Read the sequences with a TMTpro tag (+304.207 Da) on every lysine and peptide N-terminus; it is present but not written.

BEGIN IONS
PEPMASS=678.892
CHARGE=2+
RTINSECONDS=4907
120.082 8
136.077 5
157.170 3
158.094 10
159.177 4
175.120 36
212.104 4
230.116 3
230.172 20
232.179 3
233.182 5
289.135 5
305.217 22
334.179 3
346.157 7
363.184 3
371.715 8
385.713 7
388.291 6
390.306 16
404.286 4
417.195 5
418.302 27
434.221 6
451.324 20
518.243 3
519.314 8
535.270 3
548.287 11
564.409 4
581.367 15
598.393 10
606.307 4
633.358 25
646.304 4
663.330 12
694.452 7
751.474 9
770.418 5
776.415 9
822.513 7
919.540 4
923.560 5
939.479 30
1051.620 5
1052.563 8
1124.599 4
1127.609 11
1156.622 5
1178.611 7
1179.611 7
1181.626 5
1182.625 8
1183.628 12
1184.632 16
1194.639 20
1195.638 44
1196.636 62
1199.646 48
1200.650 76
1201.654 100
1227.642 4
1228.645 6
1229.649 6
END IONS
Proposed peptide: LYLGATAGMR
Confidence: 75%
Alternative assignments: IYLGATAGMR (20%)
These differ only by I and L, which have the same mass.
Measured neutral mass: 1355.769 Da
Assigned peaks under the best match: [(136.077, "Y immonium"), (158.094, "y1-NH3"), (175.120, "y1"), (212.104, "internal-GAT-H2O"), (230.116, "internal-GAT"), (289.135, "y2-NH3"), (305.217, "whole tag"), (334.179, "internal-YLG"), (346.157, "y3-NH3"), (363.184, "y3"), (390.306, "a1"), (417.195, "y4-NH3"), (418.302, "b1"), (434.221, "y4"), (518.243, "y5-NH3"), (535.270, "y5"), (581.367, "b2"), (606.307, "y6"), (646.304, "y7-NH3"), (663.330, "y7"), (694.452, "b3"), (751.474, "b4"), (776.415, "y8"), (822.513, "b5"), (923.560, "b6"), (939.479, "y9"), (1051.620, "b8")]

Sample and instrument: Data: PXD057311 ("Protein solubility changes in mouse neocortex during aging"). Origin (species): Mus musculus. The study examines how protein solubility changes in mouse neocortex during aging, profiling the insoluble proteome (insolubilome) as a readout of proteostasis. Neocortex tissue fractions from mice of different ages were labelled with 18-plex TMT, pooled and fractionated, so every run contains all conditions. Conditions of this sample: run type: fraction series; material: neocortex; fraction: basic pH fraction 20. The proteins underwent trypsin digestion. Recorded with HCD fragmentation (instrument: Orbitrap Exploris 480).